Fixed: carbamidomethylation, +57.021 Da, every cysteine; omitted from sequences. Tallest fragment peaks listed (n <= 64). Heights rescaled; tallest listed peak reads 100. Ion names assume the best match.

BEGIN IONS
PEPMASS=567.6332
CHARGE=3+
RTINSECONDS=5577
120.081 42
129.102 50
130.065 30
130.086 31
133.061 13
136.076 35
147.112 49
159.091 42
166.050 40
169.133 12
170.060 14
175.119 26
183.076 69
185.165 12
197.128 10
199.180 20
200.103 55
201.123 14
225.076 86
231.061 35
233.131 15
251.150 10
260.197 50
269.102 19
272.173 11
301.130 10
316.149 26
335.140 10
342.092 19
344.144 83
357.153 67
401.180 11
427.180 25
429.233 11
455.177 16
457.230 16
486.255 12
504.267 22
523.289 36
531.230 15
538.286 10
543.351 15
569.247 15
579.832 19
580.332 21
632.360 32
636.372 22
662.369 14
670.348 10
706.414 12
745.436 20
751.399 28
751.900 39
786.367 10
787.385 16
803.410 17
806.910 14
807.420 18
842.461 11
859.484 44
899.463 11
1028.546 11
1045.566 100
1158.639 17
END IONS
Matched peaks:
147.112  y1+ +K
260.197  y2+ +L
504.267  y4+ +DE
632.360  y5+ +K
745.436  y6+ +I
859.484  y7+ +N
1045.566  y8+ +W
523.289  y8++
1158.639  y9+ +I
579.832  y9++
636.372  y10++ +L
751.399  y12++ +N(deam)D
200.103  b2+ +AQ
129.102  y1-H2O+
130.086  y1-NH3+
486.255  y4-H2O+
842.461  y7-NH3+
1028.546  y8-NH3+
806.910  y13-NH3++
183.076  b2-NH3+
231.061  internal N(deam)D
301.130  internal WN
344.144  internal N(deam)DL
457.230  internal N(deam)DLI
159.091  imm(W)
580.332  y9++ 13C
751.900  y12++ 13C
Candidates, best first:
1) AQN(deam)DLIWNIKDELK - 99%
Modifications: deamidation on N3
Calculated mass: 1699.8781 Da
Precursor mass error: -0.2 ppm
Share of listed intensity explained: 55%
Bond coverage: 10 of 13
Source protein: Poly [ADP-ribose] polymerase 1 (PARP1, P09874)
Location: 240-253
Taxon: Homo sapiens
Observed mass: 1699.878 Da
Order not fixed by the main ion series: A1-Q2, N3-D4, D11-E12

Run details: Organism(s): Homo sapiens. Conditions of this sample: strain: SNU175. Digestion was done with trypsin. These are HCD spectra.